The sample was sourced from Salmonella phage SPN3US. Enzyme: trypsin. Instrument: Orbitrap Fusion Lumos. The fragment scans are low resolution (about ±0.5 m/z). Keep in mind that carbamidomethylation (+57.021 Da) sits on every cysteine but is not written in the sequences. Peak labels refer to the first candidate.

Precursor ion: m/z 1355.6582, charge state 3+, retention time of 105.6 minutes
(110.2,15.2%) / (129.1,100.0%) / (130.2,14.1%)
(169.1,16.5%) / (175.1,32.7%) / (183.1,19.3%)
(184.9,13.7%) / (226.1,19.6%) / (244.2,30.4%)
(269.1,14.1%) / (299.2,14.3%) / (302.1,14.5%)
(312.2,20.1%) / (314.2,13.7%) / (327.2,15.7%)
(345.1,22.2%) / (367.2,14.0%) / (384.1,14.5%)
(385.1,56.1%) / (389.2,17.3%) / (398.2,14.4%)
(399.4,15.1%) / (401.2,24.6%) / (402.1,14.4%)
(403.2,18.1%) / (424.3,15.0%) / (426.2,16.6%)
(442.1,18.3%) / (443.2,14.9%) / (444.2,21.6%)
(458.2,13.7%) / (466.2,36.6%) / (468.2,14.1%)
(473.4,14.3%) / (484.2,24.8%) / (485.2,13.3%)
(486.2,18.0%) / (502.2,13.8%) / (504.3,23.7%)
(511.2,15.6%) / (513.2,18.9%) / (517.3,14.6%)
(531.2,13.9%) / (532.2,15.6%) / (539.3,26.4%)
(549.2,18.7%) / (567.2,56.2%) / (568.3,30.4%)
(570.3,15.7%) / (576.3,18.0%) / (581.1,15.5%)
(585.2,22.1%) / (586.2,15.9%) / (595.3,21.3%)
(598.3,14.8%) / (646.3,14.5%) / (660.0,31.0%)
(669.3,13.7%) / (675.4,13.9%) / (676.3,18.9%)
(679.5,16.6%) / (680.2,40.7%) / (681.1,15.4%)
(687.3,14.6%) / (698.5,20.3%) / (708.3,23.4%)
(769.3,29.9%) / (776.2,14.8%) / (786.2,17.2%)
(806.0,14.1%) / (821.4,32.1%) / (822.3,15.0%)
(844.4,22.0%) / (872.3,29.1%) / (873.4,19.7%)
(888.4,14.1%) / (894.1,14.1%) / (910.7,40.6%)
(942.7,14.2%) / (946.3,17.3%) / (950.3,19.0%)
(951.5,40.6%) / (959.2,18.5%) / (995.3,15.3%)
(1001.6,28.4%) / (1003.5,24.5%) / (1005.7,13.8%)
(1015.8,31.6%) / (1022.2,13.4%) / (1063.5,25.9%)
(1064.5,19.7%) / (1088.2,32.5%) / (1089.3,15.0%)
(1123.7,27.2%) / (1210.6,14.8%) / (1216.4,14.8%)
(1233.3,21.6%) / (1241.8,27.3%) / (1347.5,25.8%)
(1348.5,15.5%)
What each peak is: y1+ = 175.1; y3+ = 466.2; y4+ = 595.3; y5+ = 708.3; y6+ = 821.4; y8+ = 1063.5; y9+ = 1210.6; y10+ = 1347.5; y14++ = 910.7; y21++ = 1233.3; b3+ = 345.1; b4+ = 442.1; b5+ = 513.2; b21++ = 1088.2; b22++ = 1123.7; b3-H2O+ = 327.2; y6+ isotope = 822.3; y8+ isotope = 1064.5; y10+ isotope = 1348.5
Rank 1: TDKPAFSFQGHPEASPGPHDAAPLFDHFIELIEQYR
Assignment confidence: 99%
PTMs: none
Calculated monoisotopic mass: 4063.9493 Da
Precursor mass error: +0.8 ppm
Intensity explained: 22%
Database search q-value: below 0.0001